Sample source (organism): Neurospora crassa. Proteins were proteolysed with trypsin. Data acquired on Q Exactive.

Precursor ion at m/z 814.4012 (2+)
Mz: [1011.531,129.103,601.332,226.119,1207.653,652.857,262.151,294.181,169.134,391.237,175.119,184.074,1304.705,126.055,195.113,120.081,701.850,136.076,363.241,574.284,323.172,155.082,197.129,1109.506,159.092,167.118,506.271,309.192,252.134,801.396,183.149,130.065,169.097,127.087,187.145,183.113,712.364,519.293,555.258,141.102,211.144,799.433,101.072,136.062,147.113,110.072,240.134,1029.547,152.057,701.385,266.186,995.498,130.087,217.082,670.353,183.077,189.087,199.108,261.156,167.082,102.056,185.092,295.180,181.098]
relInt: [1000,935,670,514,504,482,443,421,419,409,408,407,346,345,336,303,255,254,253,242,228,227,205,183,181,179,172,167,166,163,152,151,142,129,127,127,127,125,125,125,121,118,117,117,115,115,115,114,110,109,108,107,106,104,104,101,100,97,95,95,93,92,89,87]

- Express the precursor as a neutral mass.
  From (m/z − 1.00728) × 2 we get 1626.788 Da.

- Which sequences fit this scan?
  AGPPPVPLMS[+79.9663]PLESR (confidence 99%)

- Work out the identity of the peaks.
  101.072 [a2]; 102.056 [immonium E]; 127.087 [internal GP-CO]; 155.082 [internal GP]; 167.118 [internal PP-CO]; 169.134 [internal PV-CO]; 175.119 [y1]; 183.149 [internal PL-CO]; 189.087 [internal ES-CO]; 195.113 [internal PP]; 197.129 [internal PV]; 211.144 [internal PL]; 217.082 [internal ES]; 226.119 [b3]; 252.134 [internal GPP]; 262.151 [y2]; 294.181 [internal PPV]; 323.172 [b4]; 391.237 [internal PPPV]; 506.271 [y9-H3PO4++]; 519.293 [b6]; 555.258 [y9++]; 601.332 [y5]; 652.857 [y12-H3PO4++]; 670.353 [y6-H3PO4]; 701.385 [y13-H3PO4++]; 701.850 [y12++]; 801.396 [y7-H3PO4]; 1011.531 [y9-H3PO4]; 1109.506 [y9]; 1207.653 [y11-H3PO4]; 1304.705 [y12-H3PO4]

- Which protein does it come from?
  SH3 domain-containing protein (NCU07012, Q7S8D4), residues 821 to 835.

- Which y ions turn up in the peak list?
  y1, y2, y5, y9 and y12.

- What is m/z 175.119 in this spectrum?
  Ion: y1. m/z: 175.119. Corresponds to the last residue (R), charge 1+.

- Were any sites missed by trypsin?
  Missed cleavages: none.